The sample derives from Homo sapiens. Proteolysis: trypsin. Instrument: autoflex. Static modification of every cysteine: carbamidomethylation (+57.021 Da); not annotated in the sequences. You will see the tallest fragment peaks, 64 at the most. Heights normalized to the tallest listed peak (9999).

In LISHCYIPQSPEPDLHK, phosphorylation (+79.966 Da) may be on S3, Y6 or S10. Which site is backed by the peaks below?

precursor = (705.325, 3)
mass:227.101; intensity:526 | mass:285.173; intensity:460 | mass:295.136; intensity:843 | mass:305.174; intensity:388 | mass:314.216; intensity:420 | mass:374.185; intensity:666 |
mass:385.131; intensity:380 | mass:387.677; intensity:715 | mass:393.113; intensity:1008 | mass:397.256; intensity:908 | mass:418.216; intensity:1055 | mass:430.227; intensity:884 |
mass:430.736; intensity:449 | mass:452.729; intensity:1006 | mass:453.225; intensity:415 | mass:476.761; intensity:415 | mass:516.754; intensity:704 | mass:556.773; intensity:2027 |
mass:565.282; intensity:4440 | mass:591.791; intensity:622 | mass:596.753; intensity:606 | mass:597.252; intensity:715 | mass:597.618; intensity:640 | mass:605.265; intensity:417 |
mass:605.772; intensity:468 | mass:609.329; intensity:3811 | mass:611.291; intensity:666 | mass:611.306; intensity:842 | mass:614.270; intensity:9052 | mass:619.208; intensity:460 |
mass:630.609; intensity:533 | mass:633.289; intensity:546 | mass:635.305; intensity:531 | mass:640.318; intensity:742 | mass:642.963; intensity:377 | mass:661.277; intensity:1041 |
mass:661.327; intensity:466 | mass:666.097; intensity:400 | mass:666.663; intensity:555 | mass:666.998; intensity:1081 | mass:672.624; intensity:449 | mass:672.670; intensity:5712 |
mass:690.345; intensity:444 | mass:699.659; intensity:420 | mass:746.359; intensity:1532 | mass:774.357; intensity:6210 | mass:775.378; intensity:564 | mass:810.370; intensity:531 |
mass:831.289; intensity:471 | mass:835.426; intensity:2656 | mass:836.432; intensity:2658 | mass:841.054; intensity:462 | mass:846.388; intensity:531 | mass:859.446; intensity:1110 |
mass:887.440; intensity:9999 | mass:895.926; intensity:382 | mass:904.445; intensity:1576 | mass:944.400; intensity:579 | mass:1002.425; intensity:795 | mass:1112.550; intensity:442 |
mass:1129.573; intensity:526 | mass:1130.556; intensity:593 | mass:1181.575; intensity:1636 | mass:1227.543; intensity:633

The evidence from y10++ at 614.270, b6 at 774.357 and b7 at 887.440 fits S10 and not Y6. Supporting ion data: y10++ at 614.270, b6 at 774.357 and b7 at 887.440. Fit: S10, not S3. Site: S10. Peptide: LISHCYIPQS(ph)PEPDLHK.

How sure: near certain, 99%
Fragment assignments: 887.440 is b7, 614.270 is y10++, 774.357 is b6, 672.670 is p-H3PO4+++, 565.282 is y10-H3PO4++, 609.329 is y5, 836.432 is y7 isotope, 835.426 is y7, 556.773 is b9++, 1181.575 is b10-H3PO4, 904.445 is y8-H3PO4, 746.359 is a6, 859.446 is a7, 418.216 is y7++, 393.113 is internal PQS(ph), 452.729 is y8-H3PO4++, 397.256 is y3, 1002.425 is y8, 387.677 is b6++, 516.754 is y9-H3PO4++, 611.291 is b5, 1227.543 is y10, 944.400 is y15++, 810.370 is b14-H3PO4++, 227.101 is internal PE, 1129.573 is y10-H3PO4, 605.772 is y10-H2O++ isotope, 619.208 is internal PQS(ph)PE, 1112.550 is b9, 699.659 is p-NH3+++, 605.265 is y10-H2O++, 305.174 is y5++